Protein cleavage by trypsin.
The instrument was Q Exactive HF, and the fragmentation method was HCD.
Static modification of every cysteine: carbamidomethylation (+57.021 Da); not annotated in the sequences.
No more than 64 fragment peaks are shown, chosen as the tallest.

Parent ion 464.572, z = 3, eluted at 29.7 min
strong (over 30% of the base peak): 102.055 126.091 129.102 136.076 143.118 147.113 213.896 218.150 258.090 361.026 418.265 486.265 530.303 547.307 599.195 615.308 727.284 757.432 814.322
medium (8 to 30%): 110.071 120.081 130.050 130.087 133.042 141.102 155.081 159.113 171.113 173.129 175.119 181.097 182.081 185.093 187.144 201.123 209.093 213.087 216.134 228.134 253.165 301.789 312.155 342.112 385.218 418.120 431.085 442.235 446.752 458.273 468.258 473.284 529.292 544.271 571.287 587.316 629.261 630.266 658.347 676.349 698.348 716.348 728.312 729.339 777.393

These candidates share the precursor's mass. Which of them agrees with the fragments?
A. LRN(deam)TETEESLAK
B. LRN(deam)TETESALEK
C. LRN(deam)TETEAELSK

The answer is LRN(deam)TETEESLAK, option A. Counting the matched b and y ions gives 10 for A, 8 for B and 8 for C.

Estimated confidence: 0.99
Peak identities:
ion	m/z
E immonium	102.055
y(1)-H2O	129.102
y(1)-NH3	130.087
y(1)	147.113
y(2)-NH3	201.123
y(2)	218.150
b(2)-NH3	253.165
b(3)	385.218
y(4)	418.265
a(4)	458.273
b(4)-H2O	468.258
b(4)	486.265
y(5)-H2O	529.292
y(5)	547.307
a(5)	587.316
b(5)	615.308
y(6)	676.349
b(6)-H2O	698.348
b(6)	716.348
y(7)	777.393